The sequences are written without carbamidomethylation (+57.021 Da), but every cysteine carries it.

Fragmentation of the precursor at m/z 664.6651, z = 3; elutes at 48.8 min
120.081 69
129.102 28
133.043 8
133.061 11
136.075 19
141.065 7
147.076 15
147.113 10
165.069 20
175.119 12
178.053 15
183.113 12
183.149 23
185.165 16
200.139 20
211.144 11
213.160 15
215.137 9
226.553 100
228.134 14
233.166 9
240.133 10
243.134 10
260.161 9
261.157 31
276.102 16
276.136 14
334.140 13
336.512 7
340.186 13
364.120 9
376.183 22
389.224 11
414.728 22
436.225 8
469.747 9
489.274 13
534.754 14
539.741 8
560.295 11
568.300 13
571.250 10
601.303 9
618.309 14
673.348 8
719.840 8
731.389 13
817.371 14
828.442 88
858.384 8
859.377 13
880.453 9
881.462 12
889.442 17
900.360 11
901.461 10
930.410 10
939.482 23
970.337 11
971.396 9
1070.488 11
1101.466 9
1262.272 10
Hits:
1. M(+15.99)KIGNISEM(+15.99)QPLEIDGGK: very strong
Modifications: oxidation on M1 and oxidation on M9 | Elemental formula: C83H142N22O30S2 | Calculated mass: 1990.9704 Da | Precursor mass error: +1.6 ppm | Intensity explained: 36% | Cleavages seen: 11 of 17 | Source protein: Cupin domain-containing protein (Ferpe_1251, H9UCU3) | Observed mass: 1990.973 Da | Order taken from the database: M1-K2, G4-N5, I6-E8, M9-Q10
Fragment assignments: 828.442 y8, 261.157 y3, 129.102 y1-H2O, 939.482 y9-NH3, 414.728 y8++, 376.183 y4, 889.442 b8, 276.136 b2, 618.309 y6, 340.186 int PLE, 568.300 int PLEID, 489.274 y5, 731.389 y7, 389.224 b3, 560.295 b5, 147.113 y1, 364.120 int SEM(+15.99), 469.747 y9-H2O++, 436.225 b8-H2O++

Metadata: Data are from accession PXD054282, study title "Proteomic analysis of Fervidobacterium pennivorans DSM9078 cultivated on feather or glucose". Taxon: Fervidobacterium pennivorans DSM 9078. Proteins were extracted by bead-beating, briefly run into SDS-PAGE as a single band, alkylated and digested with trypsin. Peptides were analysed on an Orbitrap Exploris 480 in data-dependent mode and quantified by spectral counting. Conditions of this sample: strain: DSM 9078; genome: CP003260. Enzyme used for proteolysis: trypsin. Analysis was carried out on Orbitrap Exploris 480.